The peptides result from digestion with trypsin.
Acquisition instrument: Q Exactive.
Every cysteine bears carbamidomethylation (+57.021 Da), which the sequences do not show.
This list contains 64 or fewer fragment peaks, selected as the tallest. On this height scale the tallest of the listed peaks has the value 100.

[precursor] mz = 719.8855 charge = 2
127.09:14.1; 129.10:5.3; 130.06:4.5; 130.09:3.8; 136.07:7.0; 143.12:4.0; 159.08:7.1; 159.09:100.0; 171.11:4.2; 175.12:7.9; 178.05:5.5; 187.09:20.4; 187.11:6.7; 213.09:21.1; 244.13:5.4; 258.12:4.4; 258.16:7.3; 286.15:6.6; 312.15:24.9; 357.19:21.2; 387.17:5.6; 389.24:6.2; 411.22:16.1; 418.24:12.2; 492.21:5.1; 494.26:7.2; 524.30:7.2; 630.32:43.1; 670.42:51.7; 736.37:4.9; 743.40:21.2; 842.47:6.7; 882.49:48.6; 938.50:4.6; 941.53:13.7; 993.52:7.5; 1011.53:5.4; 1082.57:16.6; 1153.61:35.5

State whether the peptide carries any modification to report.
No.

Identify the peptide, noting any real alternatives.
VWPDVVLPDGSVR
Confidence: 95%

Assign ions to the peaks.
175.12 = y(1), 418.24 = y(4), 630.32 = y(6), 743.40 = y(7), 842.47 = y(8), 941.53 = y(9), 1153.61 = y(11), 286.15 = b(2), 258.16 = a(2), 187.11 = internal-SV, 213.09 = internal-PD, 244.13 = internal-GSV, 312.15 = internal-PDV, 411.22 = internal-PDVV, 524.30 = internal-PDVVL, 159.09 = immonium W
Further peaks fit a co-eluting peptide: GLWAEPDPALLEK [z=2] - 171.11 = b(2), 357.19 = b(3), 389.24 = y(3), 882.49 = y(8), 1011.53 = y(9), 1082.57 = y(10)